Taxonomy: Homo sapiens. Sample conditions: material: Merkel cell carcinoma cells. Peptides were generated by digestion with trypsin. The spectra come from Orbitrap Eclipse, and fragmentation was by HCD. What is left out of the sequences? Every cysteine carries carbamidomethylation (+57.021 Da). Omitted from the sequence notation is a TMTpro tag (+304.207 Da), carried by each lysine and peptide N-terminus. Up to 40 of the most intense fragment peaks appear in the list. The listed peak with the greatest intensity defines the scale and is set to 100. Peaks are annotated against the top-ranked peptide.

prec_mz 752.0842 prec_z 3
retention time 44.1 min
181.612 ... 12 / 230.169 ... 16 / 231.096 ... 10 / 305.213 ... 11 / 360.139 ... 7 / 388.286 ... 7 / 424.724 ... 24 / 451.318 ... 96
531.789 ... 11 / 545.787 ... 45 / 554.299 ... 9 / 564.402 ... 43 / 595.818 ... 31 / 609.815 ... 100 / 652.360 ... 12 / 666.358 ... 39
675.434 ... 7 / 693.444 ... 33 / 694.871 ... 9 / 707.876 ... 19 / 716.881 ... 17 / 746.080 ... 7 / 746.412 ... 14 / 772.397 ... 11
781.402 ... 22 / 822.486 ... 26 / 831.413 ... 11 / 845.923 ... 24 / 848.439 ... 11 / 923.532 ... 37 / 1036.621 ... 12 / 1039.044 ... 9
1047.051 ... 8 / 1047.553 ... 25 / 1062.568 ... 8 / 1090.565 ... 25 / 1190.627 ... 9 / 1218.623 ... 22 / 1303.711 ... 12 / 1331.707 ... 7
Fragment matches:
231.096,internal-TE
305.213,whole tag
360.139,internal-TEE
424.724,b4 2+
451.318,y1
545.787,b6 2+
564.402,y2
609.815,b7 2+
666.358,b8 2+
675.434,y3-H2O
693.444,y3
707.876,b9-H2O 2+
716.881,b9 2+
746.080,precursor-H2O 3+
746.412,precursor-NH3 3+
772.397,b10-H2O 2+
781.402,b10 2+
822.486,y4
831.413,b4-NH3
845.923,b11 2+
848.439,b4
923.532,y5
1036.621,y6
1062.568,a6
1090.565,b6
1190.627,a7
1218.623,b7
1303.711,a8
1331.707,b8
Sequence: REEEIEQLTEELK (99%)
Calculated mass: 2253.2349 Da; Error: -1.8 ppm; Taxon: Homo sapiens; Observed mass: 2253.231 Da; Order not fixed by the main ion series: R1-E4, I5-E6